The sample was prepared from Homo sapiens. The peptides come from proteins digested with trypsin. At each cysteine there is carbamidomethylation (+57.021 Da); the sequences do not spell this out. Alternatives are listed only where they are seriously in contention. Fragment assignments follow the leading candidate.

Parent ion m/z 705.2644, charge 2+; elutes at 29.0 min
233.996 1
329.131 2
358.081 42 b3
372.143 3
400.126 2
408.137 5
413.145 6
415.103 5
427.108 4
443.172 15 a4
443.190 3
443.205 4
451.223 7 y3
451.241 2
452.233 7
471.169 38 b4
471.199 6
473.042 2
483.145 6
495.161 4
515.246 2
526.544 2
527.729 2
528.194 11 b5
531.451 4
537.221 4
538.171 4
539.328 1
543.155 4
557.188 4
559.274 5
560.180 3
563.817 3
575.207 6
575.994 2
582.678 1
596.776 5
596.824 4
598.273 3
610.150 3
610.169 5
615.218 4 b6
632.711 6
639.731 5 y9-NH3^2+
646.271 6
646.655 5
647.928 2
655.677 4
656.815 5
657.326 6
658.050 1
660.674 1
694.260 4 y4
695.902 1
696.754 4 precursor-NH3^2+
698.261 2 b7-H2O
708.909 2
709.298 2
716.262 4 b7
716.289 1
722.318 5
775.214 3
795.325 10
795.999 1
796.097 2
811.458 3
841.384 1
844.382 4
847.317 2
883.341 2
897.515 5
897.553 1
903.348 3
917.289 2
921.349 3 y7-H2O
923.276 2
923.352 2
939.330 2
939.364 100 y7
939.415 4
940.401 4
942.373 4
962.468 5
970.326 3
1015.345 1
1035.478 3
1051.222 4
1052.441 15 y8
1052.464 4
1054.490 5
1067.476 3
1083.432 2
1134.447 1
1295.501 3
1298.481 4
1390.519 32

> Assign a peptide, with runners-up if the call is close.
GGY(+79.97)IGSTY(+79.97)FER
Est. probability: 0.98